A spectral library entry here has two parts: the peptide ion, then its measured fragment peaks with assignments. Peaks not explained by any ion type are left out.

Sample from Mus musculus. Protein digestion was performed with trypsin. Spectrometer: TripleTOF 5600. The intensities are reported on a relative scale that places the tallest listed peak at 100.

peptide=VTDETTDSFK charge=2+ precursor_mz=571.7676
942.419   100.00 (y8)
1142.529   76.81 (precursor)
1043.452   49.58 (y9)
173.129   19.13 (a2)
698.340   18.98 (y6)
597.296   17.40 (y5)
201.123   16.36 (b2)
827.370   13.05 (y7)
381.213   10.14 (y3)
496.239   9.23 (y4)
217.080   8.70 (int TD)
924.406   8.70 (y8-H2O)
129.101   7.39 (y1-H2O)
294.184   5.80 (y2)
Confidence: 99%

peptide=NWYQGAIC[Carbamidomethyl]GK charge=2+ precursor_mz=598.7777
896.420   100.00 (y8)
273.133   83.60 (a2)
605.303   54.97 (y6)
301.128   48.66 (b2)
364.161   41.07 (y3)
733.358   34.94 (y7)
159.091   31.14 (imm W)
716.341   31.06 (y7-NH3)
464.187   28.11 (b3)
477.249   25.24 (y4)
347.135   17.41 (y3-NH3)
283.115   13.73 (b2-H2O)
204.135   12.50 (y2)
284.104   11.15 (b2-NH3)
833.385   8.62 (b7)
Confidence: 99%

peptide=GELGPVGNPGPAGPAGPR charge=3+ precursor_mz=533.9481
722.395   100.00 (y8)
554.308   87.26 (y6)
779.413   66.41 (y9)
625.343   57.67 (y7)
724.375   48.14 (b8)
1300.679   36.77 (y15)
1047.542   36.74 (y12)
497.279   35.35 (y5)
876.469   32.50 (y10)
368.195   31.84 (int PVGN)
272.169   31.69 (y2)
312.162   29.52 (y3-NH3)
707.328   28.78 (b8-NH3)
622.331   28.66 (y14 2+)
553.298   22.35 (b6)
524.274   21.74 (y12 2+)
249.141   20.03 (y5 2+)
Confidence: 99%